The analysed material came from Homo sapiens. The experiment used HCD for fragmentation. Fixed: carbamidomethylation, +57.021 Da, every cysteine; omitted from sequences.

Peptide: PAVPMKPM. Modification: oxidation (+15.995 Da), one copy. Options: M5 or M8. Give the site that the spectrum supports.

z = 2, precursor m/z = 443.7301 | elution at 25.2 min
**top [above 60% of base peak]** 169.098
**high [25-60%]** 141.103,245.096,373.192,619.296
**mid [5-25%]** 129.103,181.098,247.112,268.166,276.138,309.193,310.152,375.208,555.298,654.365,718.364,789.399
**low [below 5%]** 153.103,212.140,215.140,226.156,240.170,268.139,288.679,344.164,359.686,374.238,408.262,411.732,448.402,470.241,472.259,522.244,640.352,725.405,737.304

M5 bears the modification, and the peptide is PAVPM[Oxidation]KPM. A fit to y2 at 247.112, y3 at 375.208 and b6 at 640.352 is obtained with M5 and not with M8.

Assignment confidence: 99%
Ions assigned: a2 141.103 | b2 169.098 | KP internal 226.156 | a3 240.170 | PM[Oxidation] internal 245.096 | y2 247.112 | b3 268.166 | M[Oxidation]K internal 276.138 | y5 2+ 310.152 | VPM[Oxidation] internal 344.164 | y6 2+ 359.686 | PM[Oxidation]K internal 373.192 | y3 375.208 | p-CH4SO 2+ 411.732 | PM[Oxidation]KP internal 470.241 | VPM[Oxidation]K internal 472.259 | y4 522.244 | y5-CH4SO 555.298 | y5 619.296 | b6 640.352 | y6-CH4SO 654.365 | y6 718.364 | y7-CH4SO 725.405 | y7 789.399